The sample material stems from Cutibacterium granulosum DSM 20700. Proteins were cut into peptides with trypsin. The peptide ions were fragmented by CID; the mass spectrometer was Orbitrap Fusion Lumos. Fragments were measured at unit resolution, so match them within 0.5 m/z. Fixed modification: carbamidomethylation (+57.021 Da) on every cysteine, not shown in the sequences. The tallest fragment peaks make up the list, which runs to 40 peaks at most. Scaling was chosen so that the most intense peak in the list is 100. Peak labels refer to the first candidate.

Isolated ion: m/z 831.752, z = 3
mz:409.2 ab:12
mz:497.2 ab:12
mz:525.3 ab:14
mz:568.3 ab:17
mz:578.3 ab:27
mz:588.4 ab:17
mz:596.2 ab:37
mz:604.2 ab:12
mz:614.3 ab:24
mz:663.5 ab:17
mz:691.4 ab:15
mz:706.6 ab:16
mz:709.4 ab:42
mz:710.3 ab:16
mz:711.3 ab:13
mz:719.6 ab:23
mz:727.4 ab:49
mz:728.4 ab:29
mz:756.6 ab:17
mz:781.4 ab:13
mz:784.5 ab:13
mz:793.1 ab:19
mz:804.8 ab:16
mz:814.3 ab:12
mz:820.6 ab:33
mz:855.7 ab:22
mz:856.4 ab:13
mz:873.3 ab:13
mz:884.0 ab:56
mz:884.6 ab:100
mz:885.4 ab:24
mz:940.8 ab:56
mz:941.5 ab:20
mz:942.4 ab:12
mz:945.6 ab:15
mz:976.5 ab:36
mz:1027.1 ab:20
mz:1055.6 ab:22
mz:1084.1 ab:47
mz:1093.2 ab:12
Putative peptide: no confident match
Neutral mass: 2492.234 Da